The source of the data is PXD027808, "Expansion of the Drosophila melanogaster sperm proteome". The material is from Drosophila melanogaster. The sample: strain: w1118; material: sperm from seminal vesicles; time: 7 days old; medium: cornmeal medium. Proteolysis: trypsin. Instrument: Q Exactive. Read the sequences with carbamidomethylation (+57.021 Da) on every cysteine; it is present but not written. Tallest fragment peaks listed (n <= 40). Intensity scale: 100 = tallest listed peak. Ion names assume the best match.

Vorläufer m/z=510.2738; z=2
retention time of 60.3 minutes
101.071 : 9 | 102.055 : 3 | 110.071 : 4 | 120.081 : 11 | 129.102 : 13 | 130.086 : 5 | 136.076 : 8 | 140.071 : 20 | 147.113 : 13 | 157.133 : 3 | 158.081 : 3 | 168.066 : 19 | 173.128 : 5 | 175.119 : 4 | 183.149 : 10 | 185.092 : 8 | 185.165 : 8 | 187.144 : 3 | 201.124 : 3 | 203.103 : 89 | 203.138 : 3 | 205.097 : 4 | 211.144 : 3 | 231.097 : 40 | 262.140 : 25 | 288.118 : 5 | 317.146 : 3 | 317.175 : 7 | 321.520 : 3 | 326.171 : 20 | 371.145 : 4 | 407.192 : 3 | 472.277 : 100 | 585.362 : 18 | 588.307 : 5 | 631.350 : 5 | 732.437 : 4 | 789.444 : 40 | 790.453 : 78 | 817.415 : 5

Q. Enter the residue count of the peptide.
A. It contains 9 residues.

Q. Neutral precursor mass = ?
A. 1018.533 Da, calculated as (m/z − 1.00728) × 2.

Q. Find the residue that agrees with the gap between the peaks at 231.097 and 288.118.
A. The distance between the peaks is 57.021, which fits the residue mass of glycine (G), 57.021.

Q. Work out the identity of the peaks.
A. 147.113: y1, 262.140: y2, 472.277: y4, 585.362: y5, 732.437: y6, 789.444: y7, 231.097: b2, 288.118: b3, 129.102: y1-H2O, 130.086: y1-NH3, 203.103: a2, 183.149: int(LP-CO), 205.097: int(GF), 211.144: int(LP), 326.171: int(PID), 102.055: imm. E, 120.081: imm. F

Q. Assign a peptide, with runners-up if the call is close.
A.
* TEGFLPIDK (99%)